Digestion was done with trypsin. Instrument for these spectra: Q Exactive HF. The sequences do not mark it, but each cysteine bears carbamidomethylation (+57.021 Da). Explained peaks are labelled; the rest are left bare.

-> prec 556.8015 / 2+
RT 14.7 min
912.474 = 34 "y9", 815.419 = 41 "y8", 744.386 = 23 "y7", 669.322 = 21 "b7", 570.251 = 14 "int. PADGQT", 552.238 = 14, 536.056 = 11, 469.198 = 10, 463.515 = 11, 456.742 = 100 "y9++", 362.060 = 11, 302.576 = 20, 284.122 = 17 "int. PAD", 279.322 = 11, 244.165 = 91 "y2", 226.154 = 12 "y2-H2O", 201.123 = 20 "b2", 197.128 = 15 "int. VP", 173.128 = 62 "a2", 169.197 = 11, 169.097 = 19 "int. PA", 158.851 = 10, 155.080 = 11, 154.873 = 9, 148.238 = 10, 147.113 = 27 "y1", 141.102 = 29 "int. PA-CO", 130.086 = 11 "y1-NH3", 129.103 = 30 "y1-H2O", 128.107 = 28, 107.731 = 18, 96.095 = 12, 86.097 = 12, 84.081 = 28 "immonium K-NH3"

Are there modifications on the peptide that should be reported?
No.

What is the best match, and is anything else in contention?
VTPADGQTVPK
Confidence in the match: confident

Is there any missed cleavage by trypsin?
No site was missed.

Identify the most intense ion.
m/z 456.742 = y9++; the last 9 residues (PADGQTVPK), charge 2+.

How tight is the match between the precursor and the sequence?
The calculated value is m/z 556.8009, and the resulting error is +1.0 ppm.